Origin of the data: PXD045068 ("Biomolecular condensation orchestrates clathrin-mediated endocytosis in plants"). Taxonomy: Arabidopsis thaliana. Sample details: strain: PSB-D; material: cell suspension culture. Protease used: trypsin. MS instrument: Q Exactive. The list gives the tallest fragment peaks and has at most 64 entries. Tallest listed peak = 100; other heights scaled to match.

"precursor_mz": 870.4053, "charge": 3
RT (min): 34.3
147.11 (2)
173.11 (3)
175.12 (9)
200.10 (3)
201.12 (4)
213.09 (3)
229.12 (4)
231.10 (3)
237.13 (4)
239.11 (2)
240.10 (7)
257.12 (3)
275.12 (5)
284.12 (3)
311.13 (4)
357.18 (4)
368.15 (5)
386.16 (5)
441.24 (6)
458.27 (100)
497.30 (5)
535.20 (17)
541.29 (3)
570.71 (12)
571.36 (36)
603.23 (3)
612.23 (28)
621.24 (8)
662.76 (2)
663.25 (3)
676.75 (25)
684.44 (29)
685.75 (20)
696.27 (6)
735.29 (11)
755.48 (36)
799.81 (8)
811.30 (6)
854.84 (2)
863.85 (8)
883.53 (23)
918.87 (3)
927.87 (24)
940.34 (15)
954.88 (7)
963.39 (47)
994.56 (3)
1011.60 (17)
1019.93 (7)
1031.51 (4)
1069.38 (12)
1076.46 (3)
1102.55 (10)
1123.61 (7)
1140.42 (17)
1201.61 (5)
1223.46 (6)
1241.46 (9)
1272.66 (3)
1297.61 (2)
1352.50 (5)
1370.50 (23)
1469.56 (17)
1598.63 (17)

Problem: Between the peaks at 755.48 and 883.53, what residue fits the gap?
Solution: The observed gap, 128.05, agrees with the residue mass of glutamine (Q), 128.06.

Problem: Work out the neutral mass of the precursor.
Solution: 2608.194 Da; that is (m/z − 1.00728) times 3.

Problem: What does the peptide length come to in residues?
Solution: Length: 22 residues.

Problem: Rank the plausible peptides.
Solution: HHEEYDEEATEVEQQALLPSVR (confidence 99%)

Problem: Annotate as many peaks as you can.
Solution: 458.27: y4; 963.39: b16(2+); 755.48: y7; 571.36: y5; 684.44: y6; 612.23: b10-H2O(2+); 676.75: b11-H2O(2+); 927.87: b15(2+); 883.53: y8; 1370.50: b11; 685.75: b11(2+); 1011.60: y9; 1140.42: b9; 1469.56: b12; 1598.63: b13; 535.20: b8(2+); 940.34: b7; 570.71: b9(2+); 1069.38: b8; 735.29: b12(2+); 1241.46: b10; 175.12: y1; 621.24: b10(2+); 863.85: b14(2+); 799.81: b13(2+); 1019.93: b17(2+); 954.88: b16-NH3(2+); 1123.61: y10-NH3; 811.30: b6; 441.24: y4-NH3; 696.27: b5; 1223.46: b10-H2O; 275.12: b2; 497.30: y9-H2O(2+); 1352.50: b11-H2O; 201.12: internal-EV-CO; 357.18: internal-VEQ; 229.12: internal-EV; 257.12: internal-QQ; 994.56: y9-NH3; 918.87: b15-H2O(2+); 200.10: internal-QA; 231.10: internal-TE; 213.09: internal-TE-H2O; 854.84: b14-H2O(2+)

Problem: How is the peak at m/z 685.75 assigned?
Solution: m/z 685.75, ion b11(2+), the first 11 residues (HHEEYDEEATE), charge 2+.

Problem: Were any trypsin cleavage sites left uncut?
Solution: Missed cleavages: none.

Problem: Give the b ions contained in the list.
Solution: b2, b5, b6, b7, b8, b9, b10, b11, b12, b13, b14, b15, b16 and b17.